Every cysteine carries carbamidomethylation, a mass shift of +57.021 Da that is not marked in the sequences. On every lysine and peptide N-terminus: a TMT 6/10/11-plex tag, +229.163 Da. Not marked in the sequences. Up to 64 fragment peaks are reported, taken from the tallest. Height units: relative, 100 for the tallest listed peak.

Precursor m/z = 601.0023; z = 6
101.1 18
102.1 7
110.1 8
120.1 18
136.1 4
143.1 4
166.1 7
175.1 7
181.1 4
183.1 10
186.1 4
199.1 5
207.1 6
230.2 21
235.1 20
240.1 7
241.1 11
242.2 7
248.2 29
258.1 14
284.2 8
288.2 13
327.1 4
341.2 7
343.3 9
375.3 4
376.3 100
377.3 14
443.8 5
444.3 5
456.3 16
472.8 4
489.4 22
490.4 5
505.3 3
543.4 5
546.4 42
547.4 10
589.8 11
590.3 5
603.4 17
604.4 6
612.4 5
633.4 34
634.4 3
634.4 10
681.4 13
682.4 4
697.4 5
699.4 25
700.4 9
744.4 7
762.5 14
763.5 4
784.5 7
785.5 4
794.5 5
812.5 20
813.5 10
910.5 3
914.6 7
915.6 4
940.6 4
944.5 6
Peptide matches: no reliable match

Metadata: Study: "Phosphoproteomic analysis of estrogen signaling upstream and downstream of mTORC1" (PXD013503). organism=Homo sapiens. Experimental condition: strain: MCF-7; material: cells; mixed conditions: estrogen; estrogen plus rapamycin. Source instrument: Q Exactive. Expect fragment mass errors of up to 0.5 m/z.